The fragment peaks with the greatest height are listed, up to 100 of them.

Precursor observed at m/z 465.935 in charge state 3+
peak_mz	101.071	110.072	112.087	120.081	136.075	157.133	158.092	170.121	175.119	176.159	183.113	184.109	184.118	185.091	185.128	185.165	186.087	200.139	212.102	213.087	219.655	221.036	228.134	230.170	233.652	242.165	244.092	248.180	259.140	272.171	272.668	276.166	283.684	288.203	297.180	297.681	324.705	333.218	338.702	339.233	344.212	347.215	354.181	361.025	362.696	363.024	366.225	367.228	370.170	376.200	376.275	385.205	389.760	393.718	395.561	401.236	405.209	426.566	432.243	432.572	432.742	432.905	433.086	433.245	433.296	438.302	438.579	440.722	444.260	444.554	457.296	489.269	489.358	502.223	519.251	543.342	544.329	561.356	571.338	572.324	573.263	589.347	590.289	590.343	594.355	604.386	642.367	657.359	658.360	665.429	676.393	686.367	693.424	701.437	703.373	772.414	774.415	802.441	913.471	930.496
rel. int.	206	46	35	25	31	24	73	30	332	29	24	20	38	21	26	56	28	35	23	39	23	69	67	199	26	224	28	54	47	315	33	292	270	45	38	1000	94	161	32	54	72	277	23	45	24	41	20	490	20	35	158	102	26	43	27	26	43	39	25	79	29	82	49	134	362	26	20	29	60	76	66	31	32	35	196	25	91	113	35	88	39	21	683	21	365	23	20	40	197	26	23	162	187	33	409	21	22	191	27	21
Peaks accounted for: y1 at 175.119 | y2 at 276.166 | y3 at 405.209 | y4 at 519.251 | y5 at 590.289 | y6 at 703.373 | y7 at 802.441 | y8 at 930.496 | b1 at 367.228 | b1^2+ at 184.118 | b2^2+ at 233.652 | b3 at 594.355 | b3^2+ at 297.681 | b4 at 693.424 | b4^2+ at 347.215 | y1-NH3 at 158.092 | y2-NH3 at 259.140 | y4-NH3 at 502.223 | y5-NH3 at 573.263 | y8-NH3 at 913.471 | b4-NH3 at 676.393 | b4-NH3^2+ at 338.702 | a1 at 339.233 | a2 at 438.302 | a4 at 665.429 | IA-CO internal at 157.133 | IA internal at 185.128 | AN internal at 186.087 | VQ-CO internal at 200.139 | VQ internal at 228.134 | NE internal at 244.092 | imm Q at 101.071 | imm H at 110.072 | imm R-NH3 at 112.087 | tag ion at 230.170
Candidate: (tmt)-HVQVIANETR, 99%
Modifications: a TMT 6/10/11-plex tag on the N-terminus; Elemental formula: C57[13C]4H103N18[15N]O18; Calculated mass: 1394.7833 Da; Neutral mass: 1394.783 Da; Order not fixed by the main ion series: none

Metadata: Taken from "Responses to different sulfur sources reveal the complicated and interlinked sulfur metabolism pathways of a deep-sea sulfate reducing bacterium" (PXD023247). Sample: Oceanidesulfovibrio marinus. The sample: run type: fraction series; strain: CS1; material: cells. Digestion enzyme: trypsin. Instrument used: Q Exactive Plus. Fragmentation used: HCD.